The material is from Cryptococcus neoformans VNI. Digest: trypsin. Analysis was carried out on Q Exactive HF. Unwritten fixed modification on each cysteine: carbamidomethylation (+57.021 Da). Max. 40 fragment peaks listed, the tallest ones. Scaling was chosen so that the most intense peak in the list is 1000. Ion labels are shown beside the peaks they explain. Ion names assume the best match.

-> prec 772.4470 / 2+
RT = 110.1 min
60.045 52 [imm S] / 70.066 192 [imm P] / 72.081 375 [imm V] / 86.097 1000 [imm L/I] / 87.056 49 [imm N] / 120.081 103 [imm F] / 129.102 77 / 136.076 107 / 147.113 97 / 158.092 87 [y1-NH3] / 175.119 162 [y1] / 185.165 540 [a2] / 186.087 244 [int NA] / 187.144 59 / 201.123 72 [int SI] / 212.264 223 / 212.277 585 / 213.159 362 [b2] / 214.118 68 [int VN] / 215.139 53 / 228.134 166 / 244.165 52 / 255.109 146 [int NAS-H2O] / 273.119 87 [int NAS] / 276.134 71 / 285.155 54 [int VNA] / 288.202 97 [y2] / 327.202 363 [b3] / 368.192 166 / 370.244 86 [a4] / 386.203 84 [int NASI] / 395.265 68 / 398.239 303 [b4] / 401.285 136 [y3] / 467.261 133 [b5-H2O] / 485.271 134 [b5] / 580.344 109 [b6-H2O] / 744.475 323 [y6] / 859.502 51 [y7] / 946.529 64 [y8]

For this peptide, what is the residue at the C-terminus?
Arginine, written R.

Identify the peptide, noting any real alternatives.
IVNASISDPFVIIR
Assignment confidence: secure, 99%

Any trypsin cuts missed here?
Zero.

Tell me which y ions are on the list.
y1, y2, y3, y6, y7 and y8.